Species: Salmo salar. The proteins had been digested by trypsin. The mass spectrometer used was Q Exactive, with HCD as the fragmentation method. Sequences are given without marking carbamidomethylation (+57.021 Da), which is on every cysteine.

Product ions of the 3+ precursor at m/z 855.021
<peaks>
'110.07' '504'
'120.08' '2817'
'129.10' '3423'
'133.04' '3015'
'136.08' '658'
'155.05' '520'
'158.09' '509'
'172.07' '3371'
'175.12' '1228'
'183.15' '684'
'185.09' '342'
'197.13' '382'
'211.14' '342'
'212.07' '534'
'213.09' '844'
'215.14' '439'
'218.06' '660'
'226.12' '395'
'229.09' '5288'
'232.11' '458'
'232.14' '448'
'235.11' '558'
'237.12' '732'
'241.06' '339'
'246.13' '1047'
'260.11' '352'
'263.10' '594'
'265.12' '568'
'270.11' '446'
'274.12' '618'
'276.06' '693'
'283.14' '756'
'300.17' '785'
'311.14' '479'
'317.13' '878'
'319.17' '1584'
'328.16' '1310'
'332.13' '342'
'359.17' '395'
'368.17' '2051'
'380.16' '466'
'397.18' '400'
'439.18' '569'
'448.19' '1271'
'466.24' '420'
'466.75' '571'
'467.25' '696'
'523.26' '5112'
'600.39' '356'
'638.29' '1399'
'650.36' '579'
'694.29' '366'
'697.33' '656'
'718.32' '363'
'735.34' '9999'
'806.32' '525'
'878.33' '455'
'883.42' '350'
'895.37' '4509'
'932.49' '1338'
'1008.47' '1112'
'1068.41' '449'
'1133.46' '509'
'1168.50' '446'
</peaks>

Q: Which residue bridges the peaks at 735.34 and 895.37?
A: Taking the difference yields 160.03, in agreement with cysteine (C) with carbamidomethylation, residue mass 160.03.

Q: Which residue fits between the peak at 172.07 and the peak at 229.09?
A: Taking the difference yields 57.02, in agreement with glycine (G), residue mass 57.02.

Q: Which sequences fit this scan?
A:
* NGGVCVKDGMDFDCLCPDGFSGR (firm, 99%)

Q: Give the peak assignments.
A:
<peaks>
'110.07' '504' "?"
'120.08' '2817' "Imm-F"
'129.10' '3423' "?"
'133.04' '3015' "Imm-C(cam)"
'136.08' '658' "?"
'155.05' '520' "b2-NH3"
'158.09' '509' "y1-NH3"
'172.07' '3371' "b2"
'175.12' '1228' "y1"
'183.15' '684' "?"
'185.09' '342' "int PD-CO"
'197.13' '382' "?"
'211.14' '342' "?"
'212.07' '534' "b3-NH3"
'213.09' '844' "int PD"
'215.14' '439' "?"
'218.06' '660' "?"
'226.12' '395' "?"
'229.09' '5288' "b3"
'232.11' '458' "int VC-CO"
'232.14' '448' "y2"
'235.11' '558' "int FS"
'237.12' '732' "?"
'241.06' '339' "?"
'246.13' '1047' "int CL-CO"
'260.11' '352' "int VC"
'263.10' '594' "int DF"
'265.12' '568' "?"
'270.11' '446' "int PDG"
'274.12' '618' "int CL"
'276.06' '693' "int DC"
'283.14' '756' "?"
'300.17' '785' "a4"
'311.14' '479' "b4-NH3"
'317.13' '878' "int GVC"
'319.17' '1584' "y3"
'328.16' '1310' "b4"
'332.13' '342' "?"
'359.17' '395' "y7-H2O 2+"
'368.17' '2051' "y7 2+"
'380.16' '466' "?"
'397.18' '400' "?"
'439.18' '569' "y8-H2O 2+"
'448.19' '1271' "y8 2+"
'466.24' '420' "y4"
'466.75' '571' "?"
'467.25' '696' "?"
'523.26' '5112' "y5"
'600.39' '356' "?"
'638.29' '1399' "y6"
'650.36' '579' "?"
'694.29' '366' "?"
'697.33' '656' "?"
'718.32' '363' "y7-NH3"
'735.34' '9999' "y7"
'806.32' '525' "?"
'878.33' '455' "?"
'883.42' '350' "?"
'895.37' '4509' "y8"
'932.49' '1338' "?"
'1008.47' '1112' "?"
'1068.41' '449' "?"
'1133.46' '509' "?"
'1168.50' '446' "?"
</peaks>

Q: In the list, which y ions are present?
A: y1, y2, y3, y4, y5, y6, y7 and y8.

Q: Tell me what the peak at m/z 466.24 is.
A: That's y4 at m/z 466.24, in other words the last 4 residues (FSGR), charge 1+.

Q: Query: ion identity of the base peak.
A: The peak at m/z 735.34 is the ion y7, which here means the last 7 residues (PDGFSGR), charge 1+.

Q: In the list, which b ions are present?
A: b2, b3 and b4.